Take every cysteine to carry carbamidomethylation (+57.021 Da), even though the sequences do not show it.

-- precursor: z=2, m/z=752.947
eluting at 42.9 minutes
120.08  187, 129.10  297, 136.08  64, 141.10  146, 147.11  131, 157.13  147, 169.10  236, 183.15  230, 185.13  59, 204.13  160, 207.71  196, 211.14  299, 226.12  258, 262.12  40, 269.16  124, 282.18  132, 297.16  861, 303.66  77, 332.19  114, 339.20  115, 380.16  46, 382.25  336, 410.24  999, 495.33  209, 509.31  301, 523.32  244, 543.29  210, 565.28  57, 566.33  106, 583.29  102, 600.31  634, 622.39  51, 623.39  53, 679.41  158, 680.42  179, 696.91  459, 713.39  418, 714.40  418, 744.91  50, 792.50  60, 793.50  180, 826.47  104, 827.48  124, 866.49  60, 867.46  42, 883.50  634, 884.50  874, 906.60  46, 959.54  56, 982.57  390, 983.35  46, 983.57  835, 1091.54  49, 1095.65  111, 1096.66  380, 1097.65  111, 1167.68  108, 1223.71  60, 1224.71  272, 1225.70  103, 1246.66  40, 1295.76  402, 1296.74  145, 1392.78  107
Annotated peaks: b5 (410.24), internal PAGA (297.16), y7 (600.31), y10 (883.50), y8 (713.39), y11 (982.57), a5 (382.25), internal PAGAIV (509.31), b2 (211.14), y1-H2O (129.10), internal PAG (226.12), b6 (523.32), a2 (183.15), y6 (543.29), a6 (495.33), y2 (204.13), b8 (679.41), b3 (282.18), y1 (147.11), b4 (339.20), y4 (332.19), y12 (1095.65), y9 (826.47), y7-NH3 (583.29), b9 (792.50), y14 (1223.71), b7 (622.39)
ID: IPAGAIVGIIGPNGAGK
How sure: 99%
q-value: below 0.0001
Precursor neutral mass: 1503.879 Da
Residues whose order the peaks leave open: I1-P2, P12-N13, G14-A15

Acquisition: The biological material was derived from Burkholderia sp. H5.7(2011). Proteins were subjected to digestion with trypsin. The instrument was Q Exactive.